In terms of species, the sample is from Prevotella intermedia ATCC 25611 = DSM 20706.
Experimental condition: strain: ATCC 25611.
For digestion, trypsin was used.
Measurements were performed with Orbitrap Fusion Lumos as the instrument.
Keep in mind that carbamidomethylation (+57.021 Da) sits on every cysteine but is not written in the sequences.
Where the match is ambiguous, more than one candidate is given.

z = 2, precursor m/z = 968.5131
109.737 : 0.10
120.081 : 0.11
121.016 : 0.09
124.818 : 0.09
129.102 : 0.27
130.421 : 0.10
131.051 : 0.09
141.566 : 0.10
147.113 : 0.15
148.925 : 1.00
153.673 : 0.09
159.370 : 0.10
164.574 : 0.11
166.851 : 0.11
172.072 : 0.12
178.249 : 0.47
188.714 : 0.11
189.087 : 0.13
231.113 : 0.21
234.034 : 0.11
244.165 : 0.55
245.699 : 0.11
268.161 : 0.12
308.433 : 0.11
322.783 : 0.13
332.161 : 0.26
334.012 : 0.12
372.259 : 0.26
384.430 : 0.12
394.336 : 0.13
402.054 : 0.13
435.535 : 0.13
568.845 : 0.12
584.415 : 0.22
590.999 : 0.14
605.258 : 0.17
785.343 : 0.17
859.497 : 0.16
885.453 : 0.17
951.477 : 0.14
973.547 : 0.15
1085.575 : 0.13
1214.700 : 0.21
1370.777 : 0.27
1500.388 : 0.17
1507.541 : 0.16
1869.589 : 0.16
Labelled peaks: 147.113: y_1; 244.165: y_2; 372.259: y_3; 584.415: y_5; 859.497: y_7; 973.547: y_8; 1214.700: y_10; 1370.777: y_12; 129.102: y_1-H2O; 231.113: b_2-H2O; 332.161: b_3-H2O; 605.258: b_6-H2O; 120.081: imm(F)
Shortlist: {"FTTSEGVQLNGW[+31.9898]IVKPK": "85%"}
Formula: C88H138N22O27
Cleavages seen: 8 of 16
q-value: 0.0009